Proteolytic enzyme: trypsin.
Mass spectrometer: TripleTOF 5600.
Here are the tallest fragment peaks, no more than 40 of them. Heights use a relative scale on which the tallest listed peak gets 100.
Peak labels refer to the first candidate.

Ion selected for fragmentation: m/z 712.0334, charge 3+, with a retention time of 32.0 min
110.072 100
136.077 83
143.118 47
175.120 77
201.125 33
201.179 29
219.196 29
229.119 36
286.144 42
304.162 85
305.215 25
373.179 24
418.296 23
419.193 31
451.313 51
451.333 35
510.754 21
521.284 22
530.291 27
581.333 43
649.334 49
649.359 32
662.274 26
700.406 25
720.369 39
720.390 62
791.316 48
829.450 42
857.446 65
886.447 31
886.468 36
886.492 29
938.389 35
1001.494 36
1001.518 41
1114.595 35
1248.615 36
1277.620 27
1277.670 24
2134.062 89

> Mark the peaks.
110.072 [imm. H], 2134.062 [precursor], 136.077 [imm. Y], 175.120 [y1], 857.446 [b5], 720.390 [b4], 649.334 [b3], 829.450 [a5], 1248.615 [b8], 886.468 [y7], 1001.494 [y8], 229.119 [int(LD)], 1114.595 [y9], 201.125 [int(LD-CO)], 530.291 [y4], 1277.620 [y10], 305.215 [intact tag], 521.284 [b2], 510.754 [b6++]

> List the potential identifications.
(+304.21)-SEQAHYLDWAVHAFR
Estimated confidence: high, 99%
Next best: none in contention

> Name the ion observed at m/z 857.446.
For m/z 857.446, the assignment is b5: the first 5 residues (SEQAH), charge 1+.

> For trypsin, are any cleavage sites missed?
None.

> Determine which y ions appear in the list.
y1, y4, y7, y8, y9 and y10.